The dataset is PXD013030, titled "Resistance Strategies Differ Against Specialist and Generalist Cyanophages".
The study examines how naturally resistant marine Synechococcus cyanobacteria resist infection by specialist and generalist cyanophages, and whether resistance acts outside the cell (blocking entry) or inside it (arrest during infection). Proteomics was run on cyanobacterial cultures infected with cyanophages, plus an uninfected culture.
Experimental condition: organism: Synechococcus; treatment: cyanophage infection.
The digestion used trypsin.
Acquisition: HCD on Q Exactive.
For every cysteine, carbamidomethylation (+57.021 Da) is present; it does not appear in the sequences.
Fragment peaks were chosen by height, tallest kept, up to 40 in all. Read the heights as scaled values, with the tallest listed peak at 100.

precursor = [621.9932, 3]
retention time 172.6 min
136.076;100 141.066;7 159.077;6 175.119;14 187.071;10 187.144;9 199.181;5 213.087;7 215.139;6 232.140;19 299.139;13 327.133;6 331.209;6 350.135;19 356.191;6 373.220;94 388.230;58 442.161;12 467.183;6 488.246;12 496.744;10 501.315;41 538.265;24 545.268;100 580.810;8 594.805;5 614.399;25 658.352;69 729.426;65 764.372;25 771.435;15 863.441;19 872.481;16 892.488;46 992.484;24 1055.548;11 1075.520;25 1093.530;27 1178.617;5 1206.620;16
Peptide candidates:
#1 YFRPAEVETLLGDPTR | 0.99
Error: +2.7 ppm; Bond coverage: 9 of 15; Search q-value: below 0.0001
Identified fragments:
- 175.12: y1
- 373.22: y3
- 488.25: y4
- 545.27: y5
- 658.35: y6
- 771.44: y7
- 872.48: y8
- 764.37: b6
- 863.44: b7
- 992.48: b8
- 496.74: b8^2+
- 1093.53: b9
- 1206.62: b10
- 356.19: y3-NH3
- 1075.52: b9-H2O
- 538.27: b9-H2O^2+
- 594.81: b10-H2O^2+
- 1178.62: a10
- 187.14: internal TL-CO
- 213.09: internal DP
- 215.14: internal TL
- 136.08: immonium Y
Probable co-eluting peptide: ADYYDLLGVGR (2+), giving b2 187.07, y2 232.14, y3 331.21, b3 350.14, y4 388.23, y5 501.32, y6 614.40, y7 729.43, y8 892.49, y9 1055.55